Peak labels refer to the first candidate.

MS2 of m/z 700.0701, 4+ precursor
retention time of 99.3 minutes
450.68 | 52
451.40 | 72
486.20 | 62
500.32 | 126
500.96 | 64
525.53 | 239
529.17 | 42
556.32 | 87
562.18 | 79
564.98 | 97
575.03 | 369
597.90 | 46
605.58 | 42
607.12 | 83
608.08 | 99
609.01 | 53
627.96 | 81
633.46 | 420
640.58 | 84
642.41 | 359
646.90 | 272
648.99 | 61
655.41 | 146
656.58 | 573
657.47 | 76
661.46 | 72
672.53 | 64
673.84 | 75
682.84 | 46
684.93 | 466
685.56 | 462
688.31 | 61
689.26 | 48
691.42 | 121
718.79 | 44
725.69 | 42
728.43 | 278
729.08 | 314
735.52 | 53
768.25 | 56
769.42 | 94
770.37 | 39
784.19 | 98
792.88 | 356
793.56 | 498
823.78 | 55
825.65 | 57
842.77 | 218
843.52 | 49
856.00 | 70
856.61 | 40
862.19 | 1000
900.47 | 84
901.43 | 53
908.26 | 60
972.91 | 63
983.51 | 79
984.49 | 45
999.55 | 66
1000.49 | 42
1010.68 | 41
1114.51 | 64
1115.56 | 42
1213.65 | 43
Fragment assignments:
  451.40 y1
  525.53 y6++
  575.03 y7++
  656.58 y8++
  684.93 y9++
  728.43 y10++
  792.88 y11++
  842.77 y12++
  691.42 y15+++
  862.19 y20+++
  556.32 b5
  655.41 b6
  983.51 b9
  1114.51 b10
  1213.65 b11
  607.12 b11++
  984.49 b9 iso1
  1115.56 b10 iso1
Peptide matches:
1) DVPEDVAQEMVESGYVC(+57.02)EGDHK(+304.21): 0.99
Molecular formula: C111[13C]7H182N28[15N]2O44S2; Error: -1.1 ppm; Intensity explained: 47%; Bonds covered: 13 of 21; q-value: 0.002; From protein: Serine/threonine-protein kinase WNK1 (WNK1, Q9H4A3); Protein's organism: Homo sapiens; Measured neutral mass: 2796.251 Da; Order taken from the database: D1-V2, P3-D5, Q8-E9, C17-H21

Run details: Sampled organism(s): Homo sapiens. Conditions of this sample: strain: HEK293T; material: cell lysate, soluble fraction after heating; treatment: thermal gradient 42-62 °C (PISA); fraction: 2. The enzyme used for digestion was trypsin. The mass spectrometer used was Orbitrap Eclipse, with CID as the fragmentation method. Fragments were measured at unit resolution, so match them within 0.5 m/z.